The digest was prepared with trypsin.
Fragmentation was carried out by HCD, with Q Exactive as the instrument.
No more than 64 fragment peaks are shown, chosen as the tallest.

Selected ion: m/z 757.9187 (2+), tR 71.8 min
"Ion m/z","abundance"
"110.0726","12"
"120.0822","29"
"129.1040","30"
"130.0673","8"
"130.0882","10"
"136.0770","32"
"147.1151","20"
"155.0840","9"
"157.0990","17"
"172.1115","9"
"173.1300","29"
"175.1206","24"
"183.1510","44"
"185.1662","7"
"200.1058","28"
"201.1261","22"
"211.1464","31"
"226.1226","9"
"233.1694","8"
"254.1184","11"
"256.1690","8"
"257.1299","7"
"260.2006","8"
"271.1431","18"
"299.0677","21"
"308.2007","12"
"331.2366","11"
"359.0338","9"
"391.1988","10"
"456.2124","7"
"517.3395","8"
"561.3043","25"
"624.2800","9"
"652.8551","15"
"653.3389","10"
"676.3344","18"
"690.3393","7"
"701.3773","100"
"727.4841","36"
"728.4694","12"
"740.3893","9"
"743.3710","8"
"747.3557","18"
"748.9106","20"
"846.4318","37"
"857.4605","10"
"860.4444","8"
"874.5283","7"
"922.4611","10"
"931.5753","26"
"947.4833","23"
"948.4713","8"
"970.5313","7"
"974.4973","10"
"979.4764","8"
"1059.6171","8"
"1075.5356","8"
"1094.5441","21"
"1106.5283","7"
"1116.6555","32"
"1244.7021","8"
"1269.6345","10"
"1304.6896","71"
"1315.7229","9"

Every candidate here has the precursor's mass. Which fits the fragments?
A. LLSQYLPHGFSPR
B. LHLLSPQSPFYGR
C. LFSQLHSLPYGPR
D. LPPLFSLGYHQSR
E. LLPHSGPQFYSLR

Result: D, LPPLFSLGYHQSR. How many b and y ions match? 2 for A, 2 for B, 2 for C, 10 for D and 2 for E.

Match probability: 99%
Labelled peaks: y1 (175.1206), y5 (690.3393), y6 (747.3557), y7 (860.4444), y8 (947.4833), y9 (1094.5441), y11 (1304.6896), y11^2 (652.8551), y12^2 (701.3773), b2 (211.1464), b3 (308.2007), a2 (183.1510), parent-18^2 (748.9106), int. SL-28 (173.1300), int. SL (201.1261), immonium H (110.0726), immonium F (120.0822), immonium Y (136.0770)